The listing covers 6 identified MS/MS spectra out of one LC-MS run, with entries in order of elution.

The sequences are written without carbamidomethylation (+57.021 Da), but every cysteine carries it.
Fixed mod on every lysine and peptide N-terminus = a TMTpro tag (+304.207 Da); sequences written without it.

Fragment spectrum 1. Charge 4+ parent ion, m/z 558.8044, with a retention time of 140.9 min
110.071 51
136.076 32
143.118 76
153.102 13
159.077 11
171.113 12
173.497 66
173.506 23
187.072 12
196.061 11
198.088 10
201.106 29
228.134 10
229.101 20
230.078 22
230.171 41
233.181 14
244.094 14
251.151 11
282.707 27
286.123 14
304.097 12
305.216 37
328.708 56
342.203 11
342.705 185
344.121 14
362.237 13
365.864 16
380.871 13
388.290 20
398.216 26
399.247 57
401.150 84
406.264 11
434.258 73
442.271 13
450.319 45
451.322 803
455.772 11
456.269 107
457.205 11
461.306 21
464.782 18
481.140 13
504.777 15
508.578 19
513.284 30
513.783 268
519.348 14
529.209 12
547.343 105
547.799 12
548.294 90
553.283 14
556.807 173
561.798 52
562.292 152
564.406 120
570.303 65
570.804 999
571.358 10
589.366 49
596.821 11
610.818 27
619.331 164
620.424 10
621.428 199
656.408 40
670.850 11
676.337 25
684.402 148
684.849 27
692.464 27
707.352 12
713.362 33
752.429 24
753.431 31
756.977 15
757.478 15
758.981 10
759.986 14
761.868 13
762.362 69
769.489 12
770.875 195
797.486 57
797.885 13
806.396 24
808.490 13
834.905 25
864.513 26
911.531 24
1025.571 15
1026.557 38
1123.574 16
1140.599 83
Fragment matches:
mz,ion
451.322,y1
564.406,y2
282.707,y2^2
621.428,y3
692.464,y4
864.513,y6
434.258,b1
547.343,b2
684.402,b3
342.705,b3^2
797.486,b4
399.247,b4^2
911.531,b5
456.269,b5^2
1026.557,b6
513.783,b6^2
1140.599,b7
570.804,b7^2
619.331,b8^2
684.849,b9^2
713.362,b10^2
770.875,b11^2
806.396,b12^2
834.905,b13^2
504.777,b6-H2O^2
1123.574,b7-NH3
561.798,b7-H2O^2
562.292,b7-NH3^2
610.818,b8-NH3^2
676.337,b9-NH3^2
761.868,b11-H2O^2
762.362,b11-NH3^2
797.885,b12-NH3^2
406.264,a1
519.348,a2
656.408,a3
769.489,a4
143.118,int. GL-CO
159.077,int. DA-CO
171.113,int. GL
187.072,int. DA
201.106,int. PM-CO
228.134,int. LN
229.101,int. PM
230.078,int. ND
244.094,int. GDA
251.151,int. LH
286.123,int. PMG
304.097,int. MGD
344.121,int. NDN
401.150,int. PMGD
457.205,int. LNDN
529.209,int. PMGDAG
110.071,H immonium
305.216,intact tag
Match: ELHLNDNPMGDAGLK
P(correct): 99%
Modified residues: only the fixed ones; Elemental formula: C84[13C]14H160N22[15N]4O30S; Matched intensity: 81%; Bonds covered: 14 of 14; Neutral mass: 2231.188 Da; Residues whose order the peaks leave open: none

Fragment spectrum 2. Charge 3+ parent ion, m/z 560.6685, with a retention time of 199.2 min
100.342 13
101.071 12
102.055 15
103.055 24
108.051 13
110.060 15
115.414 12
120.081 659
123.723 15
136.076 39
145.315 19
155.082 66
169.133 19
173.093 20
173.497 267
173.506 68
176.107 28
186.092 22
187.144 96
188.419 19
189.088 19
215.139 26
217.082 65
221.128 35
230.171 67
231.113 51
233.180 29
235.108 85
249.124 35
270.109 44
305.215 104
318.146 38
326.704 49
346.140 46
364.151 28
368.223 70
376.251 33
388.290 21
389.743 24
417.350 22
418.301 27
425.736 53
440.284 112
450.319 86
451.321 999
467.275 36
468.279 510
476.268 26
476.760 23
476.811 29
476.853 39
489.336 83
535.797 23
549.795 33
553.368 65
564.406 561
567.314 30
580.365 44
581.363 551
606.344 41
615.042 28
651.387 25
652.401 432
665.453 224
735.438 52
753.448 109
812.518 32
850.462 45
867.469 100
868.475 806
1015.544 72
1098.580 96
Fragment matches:
mz,ion
451.321,y1
564.406,y2
665.453,y3
812.518,y4
468.279,b1
581.363,b2
652.401,b3
753.448,b4
868.475,b5
1015.544,b6
735.438,b4-H2O
850.462,b5-H2O
1098.580,b7-H2O
440.284,a1
553.368,a2
155.082,int. AT-H2O
173.093,int. AT
187.144,int. TL-CO
189.088,int. TD-CO
215.139,int. TL
217.082,int. TD
221.128,int. FT-CO
231.113,int. FT-H2O
249.124,int. FT
346.140,int. TDF-H2O
364.151,int. TDF
120.081,F immonium
136.076,Y immonium
305.215,intact tag
Match: YIATDFTLK
P(correct): 99%
Modified residues: only the fixed ones; Elemental formula: C67[13C]14H128N12[15N]4O21; Matched intensity: 77%; Bonds covered: 8 of 8; Neutral mass: 1678.984 Da; Residues whose order the peaks leave open: none

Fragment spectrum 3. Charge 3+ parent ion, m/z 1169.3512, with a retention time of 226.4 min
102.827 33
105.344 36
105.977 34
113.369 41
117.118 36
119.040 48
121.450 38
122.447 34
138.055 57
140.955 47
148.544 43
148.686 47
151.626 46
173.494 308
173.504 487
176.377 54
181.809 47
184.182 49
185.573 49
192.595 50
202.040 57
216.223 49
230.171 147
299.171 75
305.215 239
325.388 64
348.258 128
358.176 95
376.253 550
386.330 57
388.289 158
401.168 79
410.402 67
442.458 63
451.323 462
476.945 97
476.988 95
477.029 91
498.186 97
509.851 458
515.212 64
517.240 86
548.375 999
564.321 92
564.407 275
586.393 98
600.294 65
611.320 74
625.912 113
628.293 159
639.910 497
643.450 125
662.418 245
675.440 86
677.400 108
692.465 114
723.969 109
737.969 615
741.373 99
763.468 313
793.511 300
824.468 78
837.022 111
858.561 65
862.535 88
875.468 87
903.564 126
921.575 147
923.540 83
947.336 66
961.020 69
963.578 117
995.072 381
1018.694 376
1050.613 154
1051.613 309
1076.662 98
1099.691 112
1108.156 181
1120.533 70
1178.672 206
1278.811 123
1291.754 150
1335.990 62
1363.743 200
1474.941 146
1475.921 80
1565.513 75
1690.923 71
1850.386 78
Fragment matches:
mz,ion
451.323,y1
564.407,y2
692.465,y3
793.511,y4
921.575,y5
1050.613,y6
1178.672,y7
1291.754,y8
376.253,b1
586.393,b3
1018.694,b4
509.851,b4^2
1278.811,b6
639.910,b6^2
1474.941,b8
737.969,b8^2
837.022,b10^2
995.072,b13^2
1051.613,b14^2
1108.156,b15^2
675.440,y3-NH3
903.564,y5-H2O
348.258,a1
358.176,int. PYP
401.168,int. PTSD
515.212,int. PTSDN
628.293,int. PTSDNI
643.450,int. PLK
305.215,intact tag
Match: APLKPYPVPTSDNILIQEQTQLK
P(correct): 99%
Modified residues: only the fixed ones; Elemental formula: C142[13C]21H268N32[15N]6O45; Matched intensity: 51%; Bonds covered: 16 of 22; Neutral mass: 3505.032 Da; Residues whose order the peaks leave open: P2-L3, P5-Y6, P7-V8, P9-T10, S11-N13

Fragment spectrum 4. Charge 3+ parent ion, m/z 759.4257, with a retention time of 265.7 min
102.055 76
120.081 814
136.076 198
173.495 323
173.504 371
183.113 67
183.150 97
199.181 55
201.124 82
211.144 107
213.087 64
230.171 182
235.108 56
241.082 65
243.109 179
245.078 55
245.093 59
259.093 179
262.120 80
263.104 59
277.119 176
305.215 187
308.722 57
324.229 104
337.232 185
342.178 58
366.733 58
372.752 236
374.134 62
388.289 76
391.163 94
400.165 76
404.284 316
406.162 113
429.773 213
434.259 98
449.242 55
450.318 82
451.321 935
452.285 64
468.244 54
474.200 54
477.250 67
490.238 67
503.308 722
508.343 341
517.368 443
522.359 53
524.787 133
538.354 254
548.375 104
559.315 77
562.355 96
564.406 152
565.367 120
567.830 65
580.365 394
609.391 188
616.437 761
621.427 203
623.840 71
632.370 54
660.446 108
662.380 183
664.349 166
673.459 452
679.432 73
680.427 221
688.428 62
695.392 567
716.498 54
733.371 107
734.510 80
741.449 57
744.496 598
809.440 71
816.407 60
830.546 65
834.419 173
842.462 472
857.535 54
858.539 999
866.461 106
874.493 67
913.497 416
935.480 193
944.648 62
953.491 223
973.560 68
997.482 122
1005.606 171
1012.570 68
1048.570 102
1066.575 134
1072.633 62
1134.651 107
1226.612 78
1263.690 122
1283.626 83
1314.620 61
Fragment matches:
mz,ion
451.321,y1
538.354,y2
609.391,y3
680.427,y4
662.380,y10^2
452.285,b1
565.367,b2
809.440,b4
866.461,b5
953.491,b6
1066.575,b7
1226.612,b8
1283.626,b9
935.480,b6-H2O
1048.570,b7-H2O
102.055,E immonium
120.081,F immonium
305.215,intact tag
Match: FLDEGSLCGLSIAASK
P(correct): 90%
Modified residues: only the fixed ones; Elemental formula: C88[13C]14H168N20[15N]4O31S; Matched intensity: 23%; Bonds covered: 12 of 15; Neutral mass: 2275.255 Da; Residues whose order the peaks leave open: D3-E4, L10-I12
Probable co-eluting peptide: VLVGANFEEVAFDEK, charge 3, m/z 759.09; its peaks: b2 517.368, y2 580.365, b3 616.437, b4 673.459, y3 695.392, b5 744.496, y4 842.462, b6 858.539, y5 913.497, b7 1005.606, y6 1012.570, b8 1134.651, b9 1263.690

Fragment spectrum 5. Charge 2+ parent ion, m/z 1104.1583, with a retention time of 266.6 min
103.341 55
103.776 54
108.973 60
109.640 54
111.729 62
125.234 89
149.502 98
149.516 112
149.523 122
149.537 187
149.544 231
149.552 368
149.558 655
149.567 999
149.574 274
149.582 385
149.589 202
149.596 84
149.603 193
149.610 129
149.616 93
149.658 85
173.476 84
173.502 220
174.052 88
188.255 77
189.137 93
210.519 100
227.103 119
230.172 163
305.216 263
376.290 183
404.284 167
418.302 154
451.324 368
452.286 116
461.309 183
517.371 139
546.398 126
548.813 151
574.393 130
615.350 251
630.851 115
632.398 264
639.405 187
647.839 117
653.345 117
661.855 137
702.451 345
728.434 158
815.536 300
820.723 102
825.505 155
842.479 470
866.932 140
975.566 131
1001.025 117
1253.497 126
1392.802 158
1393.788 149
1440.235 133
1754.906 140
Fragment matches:
mz,ion
451.324,y1
639.405,y3
825.505,y5
1392.802,y10
404.284,b1
461.309,b2
574.393,b3
702.451,b4
815.536,b5
376.290,a1
546.398,a3
305.216,intact tag
Match: VGIQLPEVELSVSTK
P(correct): 99%
Modified residues: only the fixed ones; Elemental formula: C87[13C]14H173N19[15N]4O30; Matched intensity: 23%; Bonds covered: 8 of 14; Neutral mass: 2206.302 Da; Residues whose order the peaks leave open: P6-L10, S11-V12, S13-T14

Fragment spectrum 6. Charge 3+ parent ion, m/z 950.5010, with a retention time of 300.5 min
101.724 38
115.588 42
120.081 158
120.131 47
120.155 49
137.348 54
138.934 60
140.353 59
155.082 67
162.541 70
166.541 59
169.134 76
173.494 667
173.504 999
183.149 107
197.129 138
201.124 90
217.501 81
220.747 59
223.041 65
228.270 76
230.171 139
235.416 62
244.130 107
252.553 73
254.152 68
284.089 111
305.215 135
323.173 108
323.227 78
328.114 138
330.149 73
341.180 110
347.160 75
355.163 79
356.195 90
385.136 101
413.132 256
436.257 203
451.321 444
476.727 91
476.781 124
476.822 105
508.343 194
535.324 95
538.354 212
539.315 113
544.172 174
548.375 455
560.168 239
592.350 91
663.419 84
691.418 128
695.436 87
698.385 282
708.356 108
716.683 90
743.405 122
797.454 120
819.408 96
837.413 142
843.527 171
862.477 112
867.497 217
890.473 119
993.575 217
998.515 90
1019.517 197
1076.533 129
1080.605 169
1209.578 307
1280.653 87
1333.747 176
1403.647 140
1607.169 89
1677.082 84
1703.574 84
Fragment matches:
mz,ion
451.321,y1
538.354,y2
698.385,y3
797.454,y4
993.575,y6
1080.605,y7
1333.747,y10
539.315,b2
743.405,b4
890.473,b5
1019.517,b6
1076.533,b7
1403.647,b10
341.180,y3-NH3^2
862.477,a5
244.130,int. GVS
254.152,int. PGV
328.114,int. PDD
385.136,int. GPDD
120.081,F immonium
305.215,intact tag
Match: SFFGFEGPDDLPGVSPVVCSK
P(correct): 90%
Modified residues: only the fixed ones; Elemental formula: C118[13C]14H199N25[15N]4O38S; Matched intensity: 30%; Bonds covered: 13 of 20; Neutral mass: 2848.481 Da; Residues whose order the peaks leave open: S1-F2, F3-G4, P8-D10, P12-V14, P16-V17

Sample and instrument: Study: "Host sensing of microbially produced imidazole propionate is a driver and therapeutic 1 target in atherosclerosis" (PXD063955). The sample analysed here came from Mus musculus. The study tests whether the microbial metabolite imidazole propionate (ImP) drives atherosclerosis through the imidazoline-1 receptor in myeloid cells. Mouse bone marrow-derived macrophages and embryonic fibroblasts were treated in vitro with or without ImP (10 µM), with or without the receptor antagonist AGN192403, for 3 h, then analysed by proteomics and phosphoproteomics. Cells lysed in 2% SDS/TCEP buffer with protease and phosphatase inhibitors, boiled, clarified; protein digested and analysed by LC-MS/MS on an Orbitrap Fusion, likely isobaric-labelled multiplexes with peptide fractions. The enzyme used for digestion was trypsin. Peptides were fragmented with HCD and the spectra were recorded on Orbitrap Fusion.